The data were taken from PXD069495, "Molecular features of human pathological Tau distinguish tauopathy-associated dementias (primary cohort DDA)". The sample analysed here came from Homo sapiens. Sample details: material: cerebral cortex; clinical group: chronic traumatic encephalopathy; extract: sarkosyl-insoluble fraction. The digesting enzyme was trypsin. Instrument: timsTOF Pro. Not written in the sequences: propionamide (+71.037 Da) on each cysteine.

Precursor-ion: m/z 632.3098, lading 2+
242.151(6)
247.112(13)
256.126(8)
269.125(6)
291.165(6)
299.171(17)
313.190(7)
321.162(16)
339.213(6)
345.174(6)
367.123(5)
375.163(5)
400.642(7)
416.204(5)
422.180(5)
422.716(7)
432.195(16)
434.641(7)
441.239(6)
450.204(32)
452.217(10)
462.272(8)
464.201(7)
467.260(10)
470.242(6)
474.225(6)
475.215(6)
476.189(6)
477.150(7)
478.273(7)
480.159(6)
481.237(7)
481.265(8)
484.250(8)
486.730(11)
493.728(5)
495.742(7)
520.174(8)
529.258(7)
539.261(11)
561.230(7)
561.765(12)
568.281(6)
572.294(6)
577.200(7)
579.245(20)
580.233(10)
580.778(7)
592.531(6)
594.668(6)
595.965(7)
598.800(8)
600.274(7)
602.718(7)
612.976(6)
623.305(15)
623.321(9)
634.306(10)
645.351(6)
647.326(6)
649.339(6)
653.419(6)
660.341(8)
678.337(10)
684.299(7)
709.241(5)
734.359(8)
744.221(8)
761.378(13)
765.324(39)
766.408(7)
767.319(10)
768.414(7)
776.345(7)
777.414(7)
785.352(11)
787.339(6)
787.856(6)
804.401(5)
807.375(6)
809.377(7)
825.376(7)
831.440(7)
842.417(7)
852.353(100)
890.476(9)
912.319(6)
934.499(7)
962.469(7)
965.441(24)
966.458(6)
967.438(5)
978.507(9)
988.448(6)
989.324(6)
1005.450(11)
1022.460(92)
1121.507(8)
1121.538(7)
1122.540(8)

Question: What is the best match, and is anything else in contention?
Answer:
1) AAVGLSWEECK: almost certain

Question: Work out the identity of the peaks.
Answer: b3 242.151, b4 299.171, y2 321.162, y3-H2O 432.195, y3 450.204, y7-H2O^2 474.225, y4-H2O 561.230, y4 579.245, prec-H2O^2 623.305, y5 765.324, y6 852.353, y7 965.441, y8-NH3 1005.450, y8 1022.460, y9 1121.538, y9+i 1122.540

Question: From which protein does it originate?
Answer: Fatty acid synthase (FASN, P49327), residues 621 to 631.